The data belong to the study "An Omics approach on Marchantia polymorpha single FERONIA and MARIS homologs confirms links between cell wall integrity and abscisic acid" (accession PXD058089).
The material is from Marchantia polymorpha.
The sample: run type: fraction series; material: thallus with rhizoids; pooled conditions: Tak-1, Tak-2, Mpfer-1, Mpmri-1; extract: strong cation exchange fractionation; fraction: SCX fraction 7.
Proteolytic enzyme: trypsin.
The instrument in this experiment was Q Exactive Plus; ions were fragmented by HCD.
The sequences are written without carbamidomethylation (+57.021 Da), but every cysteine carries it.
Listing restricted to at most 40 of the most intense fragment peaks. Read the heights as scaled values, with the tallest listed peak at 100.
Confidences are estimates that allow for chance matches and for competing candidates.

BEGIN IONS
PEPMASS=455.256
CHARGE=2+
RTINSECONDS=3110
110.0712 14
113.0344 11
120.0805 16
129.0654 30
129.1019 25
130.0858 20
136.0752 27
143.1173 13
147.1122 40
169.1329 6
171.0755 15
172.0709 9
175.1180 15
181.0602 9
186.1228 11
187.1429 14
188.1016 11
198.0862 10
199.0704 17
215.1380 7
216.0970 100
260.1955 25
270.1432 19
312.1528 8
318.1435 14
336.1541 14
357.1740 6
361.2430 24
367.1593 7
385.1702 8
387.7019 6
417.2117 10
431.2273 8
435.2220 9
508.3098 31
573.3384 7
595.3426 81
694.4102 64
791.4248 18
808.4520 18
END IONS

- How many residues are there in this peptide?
  It has 8 residues.

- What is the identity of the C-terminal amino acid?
  The residue is lysine (K).

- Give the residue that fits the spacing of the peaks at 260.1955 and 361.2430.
  Here the gap is 101.0475, a match for threonine (T) with its residue mass of 101.0477.

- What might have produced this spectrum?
  TNVSFTIK
Certainty: 99%

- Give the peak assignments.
  y1: 147.11
y2: 260.20
y3: 361.24
y4: 508.31
y5: 595.34
y6: 694.41
y7: 808.45
b2: 216.10
y1-H2O: 129.10
y1-NH3: 130.09
y7-NH3: 791.42
b2-H2O: 198.09
b2-NH3: 199.07
b4-NH3: 385.17
a2: 188.10
int. TI-CO: 187.14
int. TI: 215.14
int. SFT-H2O: 318.14
int. SFT: 336.15
int. VSFT: 435.22
imm(F): 120.08

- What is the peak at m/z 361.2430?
  At m/z 361.2430 the ion is y3, which denotes the last 3 residues (TIK), charge 1+.

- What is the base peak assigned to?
  Peak m/z 216.0970 -> b2: the first 2 residues (TN), charge 1+.